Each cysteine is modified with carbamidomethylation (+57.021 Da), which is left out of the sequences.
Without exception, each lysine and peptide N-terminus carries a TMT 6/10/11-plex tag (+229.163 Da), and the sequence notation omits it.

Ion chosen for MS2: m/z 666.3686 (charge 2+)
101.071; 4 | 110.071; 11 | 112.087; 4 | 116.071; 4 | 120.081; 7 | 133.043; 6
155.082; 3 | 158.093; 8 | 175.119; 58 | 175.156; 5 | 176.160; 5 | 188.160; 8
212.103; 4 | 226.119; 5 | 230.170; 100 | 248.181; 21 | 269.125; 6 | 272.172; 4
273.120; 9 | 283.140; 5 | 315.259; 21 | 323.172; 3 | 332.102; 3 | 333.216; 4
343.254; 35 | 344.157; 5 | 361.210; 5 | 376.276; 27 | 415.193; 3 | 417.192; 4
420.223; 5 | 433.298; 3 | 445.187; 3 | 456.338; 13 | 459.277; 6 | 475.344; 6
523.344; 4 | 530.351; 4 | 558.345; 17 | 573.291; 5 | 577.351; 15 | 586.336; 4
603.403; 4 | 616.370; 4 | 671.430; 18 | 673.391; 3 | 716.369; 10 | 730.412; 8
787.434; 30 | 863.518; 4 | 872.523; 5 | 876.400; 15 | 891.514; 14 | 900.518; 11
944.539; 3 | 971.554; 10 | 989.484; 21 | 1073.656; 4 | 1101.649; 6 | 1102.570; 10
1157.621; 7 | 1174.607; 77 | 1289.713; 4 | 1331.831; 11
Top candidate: LLCGGGIAADR
Probability correct: 99%
Elemental formula: C53[13C]4H99N16[15N]O17S
Precursor error: -0.3 ppm
Bond coverage: 9 of 10
Source protein: Aldehyde dehydrogenase, mitochondrial (ALDH2, P05091)
Protein's organism: Homo sapiens
Order taken from the database: A9-D10
Peaks accounted for:
101.071; 4 = unknown | 110.071; 11 = unknown | 112.087; 4 = imm R-17 | 116.071; 4 = unknown | 120.081; 7 = unknown | 133.043; 6 = imm C(cam)
155.082; 3 = unknown | 158.093; 8 = y1-17 | 175.119; 58 = y1 | 175.156; 5 = unknown | 176.160; 5 = unknown | 188.160; 8 = unknown
212.103; 4 = unknown | 226.119; 5 = unknown | 230.170; 100 = tag ion | 248.181; 21 = unknown | 269.125; 6 = unknown | 272.172; 4 = unknown
273.120; 9 = y2-17 | 283.140; 5 = unknown | 315.259; 21 = a1 | 323.172; 3 = unknown | 332.102; 3 = int(CGGG) | 333.216; 4 = unknown
343.254; 35 = b1 | 344.157; 5 = y3-17 | 361.210; 5 = unknown | 376.276; 27 = unknown | 415.193; 3 = y4-17 | 417.192; 4 = unknown
420.223; 5 = unknown | 433.298; 3 = unknown | 445.187; 3 = unknown | 456.338; 13 = b2 | 459.277; 6 = unknown | 475.344; 6 = unknown
523.344; 4 = unknown | 530.351; 4 = unknown | 558.345; 17 = unknown | 573.291; 5 = unknown | 577.351; 15 = unknown | 586.336; 4 = unknown
603.403; 4 = unknown | 616.370; 4 = b3 | 671.430; 18 = unknown | 673.391; 3 = b4 | 716.369; 10 = y8 | 730.412; 8 = b5
787.434; 30 = b6 | 863.518; 4 = unknown | 872.523; 5 = a7 | 876.400; 15 = y9 | 891.514; 14 = unknown | 900.518; 11 = b7
944.539; 3 = unknown | 971.554; 10 = b8 | 989.484; 21 = y10 | 1073.656; 4 = unknown | 1101.649; 6 = unknown | 1102.570; 10 = unknown
1157.621; 7 = b10 | 1174.607; 77 = unknown | 1289.713; 4 = unknown | 1331.831; 11 = unknown

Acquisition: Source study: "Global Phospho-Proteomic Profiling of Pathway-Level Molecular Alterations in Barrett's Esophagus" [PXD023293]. In terms of species, the sample is from Homo sapiens. Protease for the digest: trypsin. Mass spectrometer used: Q Exactive HF-X. The software merged each recognised isotope cluster into one peak at charge 1.